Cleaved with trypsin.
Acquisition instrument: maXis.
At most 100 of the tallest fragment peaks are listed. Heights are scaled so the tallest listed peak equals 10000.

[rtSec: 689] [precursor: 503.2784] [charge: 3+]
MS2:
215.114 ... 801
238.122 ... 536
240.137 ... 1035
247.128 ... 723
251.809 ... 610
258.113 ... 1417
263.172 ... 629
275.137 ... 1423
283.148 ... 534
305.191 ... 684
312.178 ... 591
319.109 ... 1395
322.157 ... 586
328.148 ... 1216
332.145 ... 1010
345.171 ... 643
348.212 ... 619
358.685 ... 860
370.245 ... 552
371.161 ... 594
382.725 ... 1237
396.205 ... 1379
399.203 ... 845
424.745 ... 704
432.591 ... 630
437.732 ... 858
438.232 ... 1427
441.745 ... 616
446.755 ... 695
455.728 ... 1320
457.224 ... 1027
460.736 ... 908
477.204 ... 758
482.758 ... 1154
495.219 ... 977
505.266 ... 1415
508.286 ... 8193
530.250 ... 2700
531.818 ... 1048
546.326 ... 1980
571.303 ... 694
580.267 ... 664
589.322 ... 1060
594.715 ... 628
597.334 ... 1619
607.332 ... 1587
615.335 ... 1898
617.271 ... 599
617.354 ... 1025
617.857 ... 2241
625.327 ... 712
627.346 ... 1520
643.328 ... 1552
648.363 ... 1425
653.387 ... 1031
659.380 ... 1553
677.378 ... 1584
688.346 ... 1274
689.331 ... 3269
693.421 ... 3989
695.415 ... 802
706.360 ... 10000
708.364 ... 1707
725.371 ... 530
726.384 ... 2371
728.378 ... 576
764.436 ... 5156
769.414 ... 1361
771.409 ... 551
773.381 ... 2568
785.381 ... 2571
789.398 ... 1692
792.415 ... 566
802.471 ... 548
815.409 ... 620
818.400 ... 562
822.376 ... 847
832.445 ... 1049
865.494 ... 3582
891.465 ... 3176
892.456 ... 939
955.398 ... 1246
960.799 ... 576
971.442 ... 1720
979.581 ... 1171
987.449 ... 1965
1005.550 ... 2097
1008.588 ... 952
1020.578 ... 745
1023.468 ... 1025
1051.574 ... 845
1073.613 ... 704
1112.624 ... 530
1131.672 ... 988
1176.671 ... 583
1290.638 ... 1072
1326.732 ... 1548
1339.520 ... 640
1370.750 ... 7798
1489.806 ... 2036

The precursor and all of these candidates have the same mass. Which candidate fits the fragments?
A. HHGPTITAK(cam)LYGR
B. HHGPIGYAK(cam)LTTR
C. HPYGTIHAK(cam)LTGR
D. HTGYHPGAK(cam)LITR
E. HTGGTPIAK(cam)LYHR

Pick A, HHGPTITAK(cam)LYGR.

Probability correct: 90%
Fragment ions: 508.286 y4, 764.436 y6, 382.725 y6(2+), 865.494 y7, 1176.671 y10, 617.354 y11(2+), 1370.750 y12, 332.145 b3, 530.250 b5, 643.328 b6, 815.409 b8, 215.114 y2-NH3, 677.378 y12-NH3(2+), 625.327 b6-H2O, 399.203 b8-H2O(2+), 247.128 a2, 615.335 a6, 370.245 int(AK(cam)L)